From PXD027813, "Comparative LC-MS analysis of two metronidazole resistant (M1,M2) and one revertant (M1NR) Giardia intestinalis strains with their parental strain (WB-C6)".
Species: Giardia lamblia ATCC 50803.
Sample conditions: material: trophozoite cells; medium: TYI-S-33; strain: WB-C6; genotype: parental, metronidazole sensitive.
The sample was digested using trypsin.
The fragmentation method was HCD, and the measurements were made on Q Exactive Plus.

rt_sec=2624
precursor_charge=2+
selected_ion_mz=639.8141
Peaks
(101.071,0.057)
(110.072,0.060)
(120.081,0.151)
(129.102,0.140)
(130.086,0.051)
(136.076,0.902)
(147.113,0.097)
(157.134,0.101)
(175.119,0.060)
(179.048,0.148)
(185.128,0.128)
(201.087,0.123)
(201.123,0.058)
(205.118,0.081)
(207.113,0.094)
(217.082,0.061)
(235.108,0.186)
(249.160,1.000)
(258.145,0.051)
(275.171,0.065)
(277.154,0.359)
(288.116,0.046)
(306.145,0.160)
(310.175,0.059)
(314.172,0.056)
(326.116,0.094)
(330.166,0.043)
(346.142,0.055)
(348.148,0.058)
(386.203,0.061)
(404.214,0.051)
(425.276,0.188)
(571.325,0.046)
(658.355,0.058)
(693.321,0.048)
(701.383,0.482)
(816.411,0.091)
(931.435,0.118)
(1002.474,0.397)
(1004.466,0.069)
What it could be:
1. YLADDPSLEQK | confident
Modified residues: none; Molecular formula: C56H87N13O21; Precursor mass error: -0.2 ppm; Share of listed intensity explained: 70%; Backbone bonds with an ion: 7 of 10; Protein's organism: Giardia intestinalis; Measured neutral mass: 1277.614 Da; Order not fixed by the main ion series: Y1-L2, P6-L8
Fragment matches: 101.07 (imm Q); 129.10 (y1-H2O); 130.09 (y1-NH3); 136.08 (imm Y); 147.11 (y1); 157.13 (internal-LA-CO); 185.13 (internal-LA); 201.12 (internal-SL); 249.16 (a2); 258.15 (y2-NH3); 275.17 (y2); 277.15 (b2); 330.17 (internal-SLE); 386.20 (y3-H2O); 404.21 (y3); 701.38 (y6); 816.41 (y7); 931.44 (y8); 1002.47 (y9); 1004.47 (b9)